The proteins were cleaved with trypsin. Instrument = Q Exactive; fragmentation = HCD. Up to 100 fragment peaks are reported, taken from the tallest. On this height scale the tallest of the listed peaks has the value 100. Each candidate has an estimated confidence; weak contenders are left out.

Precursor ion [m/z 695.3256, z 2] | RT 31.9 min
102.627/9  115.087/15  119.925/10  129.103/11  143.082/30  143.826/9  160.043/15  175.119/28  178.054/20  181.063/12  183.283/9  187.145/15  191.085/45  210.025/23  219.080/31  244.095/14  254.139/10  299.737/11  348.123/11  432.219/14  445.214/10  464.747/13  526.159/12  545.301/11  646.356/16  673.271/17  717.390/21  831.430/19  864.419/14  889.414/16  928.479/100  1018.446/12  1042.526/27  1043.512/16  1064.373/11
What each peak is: 175.119 is y1; 432.219 is y3; 545.301 is y4; 646.356 is y5; 717.390 is y6; 831.430 is y7; 928.479 is y8; 464.747 is y8++; 1042.526 is y9; 219.080 is b2; 348.123 is b3; 673.271 is b6; 191.085 is a2; 244.095 is int(EN)
Rank 1: SMENPNATIQER (very strong)
Chemical formula: C55H92N18O22S; Monoisotopic mass: 1388.6354 Da; Matched intensity: 56%; Measured neutral mass: 1388.637 Da; Order not shown by the fragments: S1-M2, Q10-E11